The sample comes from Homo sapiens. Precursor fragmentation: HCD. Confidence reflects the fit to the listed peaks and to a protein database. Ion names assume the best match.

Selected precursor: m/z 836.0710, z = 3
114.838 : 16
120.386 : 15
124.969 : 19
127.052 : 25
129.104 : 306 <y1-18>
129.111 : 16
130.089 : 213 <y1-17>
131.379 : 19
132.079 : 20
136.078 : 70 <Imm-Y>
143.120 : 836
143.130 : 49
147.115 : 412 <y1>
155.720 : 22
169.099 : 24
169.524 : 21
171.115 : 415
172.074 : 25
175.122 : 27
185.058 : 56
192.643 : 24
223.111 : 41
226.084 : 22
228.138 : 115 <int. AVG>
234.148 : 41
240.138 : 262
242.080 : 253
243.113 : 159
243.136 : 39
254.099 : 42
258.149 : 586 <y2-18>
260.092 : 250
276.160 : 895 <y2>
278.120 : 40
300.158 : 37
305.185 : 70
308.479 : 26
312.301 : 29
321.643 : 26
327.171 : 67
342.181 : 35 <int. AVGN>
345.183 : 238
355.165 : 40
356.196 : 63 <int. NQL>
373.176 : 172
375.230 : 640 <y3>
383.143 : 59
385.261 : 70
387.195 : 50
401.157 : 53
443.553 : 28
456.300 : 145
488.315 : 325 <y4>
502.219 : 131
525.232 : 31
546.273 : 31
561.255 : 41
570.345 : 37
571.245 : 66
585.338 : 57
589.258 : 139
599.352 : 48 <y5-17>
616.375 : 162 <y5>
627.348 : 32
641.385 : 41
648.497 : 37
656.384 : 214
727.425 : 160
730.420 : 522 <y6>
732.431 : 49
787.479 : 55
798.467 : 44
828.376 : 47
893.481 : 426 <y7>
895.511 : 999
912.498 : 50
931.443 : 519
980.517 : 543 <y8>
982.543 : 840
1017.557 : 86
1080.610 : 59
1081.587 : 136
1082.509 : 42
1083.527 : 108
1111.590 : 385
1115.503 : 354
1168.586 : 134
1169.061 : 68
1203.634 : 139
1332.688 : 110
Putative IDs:
1) DPQIDDIVKAVGNC(cam)SYNQLVEK as its M+1 isotope, 40%
2) DPQIDDIVKAVGN(deam)C(cam)SYNQLVEK, 30%
3) DPQ(deam)IDDIVKAVGNC(cam)SYNQLVEK, 15%
Species: Homo sapiens | Neutral mass: 2505.191 Da (M+1 peak)